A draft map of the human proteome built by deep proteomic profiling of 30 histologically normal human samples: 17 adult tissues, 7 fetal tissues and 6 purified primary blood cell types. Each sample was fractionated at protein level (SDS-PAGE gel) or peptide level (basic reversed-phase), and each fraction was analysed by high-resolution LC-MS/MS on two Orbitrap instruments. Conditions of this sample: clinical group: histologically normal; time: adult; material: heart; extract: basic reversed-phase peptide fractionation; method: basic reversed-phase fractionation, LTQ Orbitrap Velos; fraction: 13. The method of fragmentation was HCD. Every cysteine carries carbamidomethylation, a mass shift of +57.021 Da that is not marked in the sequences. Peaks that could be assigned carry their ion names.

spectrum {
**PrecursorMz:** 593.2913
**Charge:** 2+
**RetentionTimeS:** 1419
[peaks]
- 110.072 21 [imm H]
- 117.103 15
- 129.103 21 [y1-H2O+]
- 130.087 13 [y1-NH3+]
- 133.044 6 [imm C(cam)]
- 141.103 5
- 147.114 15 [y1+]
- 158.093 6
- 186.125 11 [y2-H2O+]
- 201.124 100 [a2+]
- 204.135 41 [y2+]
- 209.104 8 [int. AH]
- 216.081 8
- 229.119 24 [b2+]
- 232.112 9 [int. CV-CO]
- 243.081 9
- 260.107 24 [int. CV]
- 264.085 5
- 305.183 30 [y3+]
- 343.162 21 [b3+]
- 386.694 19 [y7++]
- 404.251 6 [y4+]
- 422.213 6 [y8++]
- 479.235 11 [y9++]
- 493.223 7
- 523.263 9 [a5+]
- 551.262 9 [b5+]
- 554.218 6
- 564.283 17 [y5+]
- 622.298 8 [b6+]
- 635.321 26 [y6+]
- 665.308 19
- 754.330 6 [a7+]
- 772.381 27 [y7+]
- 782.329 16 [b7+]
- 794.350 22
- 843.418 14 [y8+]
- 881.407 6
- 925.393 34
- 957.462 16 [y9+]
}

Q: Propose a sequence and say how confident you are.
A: DINAHACVTGK, 99%

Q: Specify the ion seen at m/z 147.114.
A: It is y1+ at m/z 147.114: the last residue (K), charge 1+.

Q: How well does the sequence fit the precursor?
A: The theoretical m/z is 593.2877, which gives an error of +6.1 ppm.

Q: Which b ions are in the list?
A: b2, b3, b5, b6 and b7.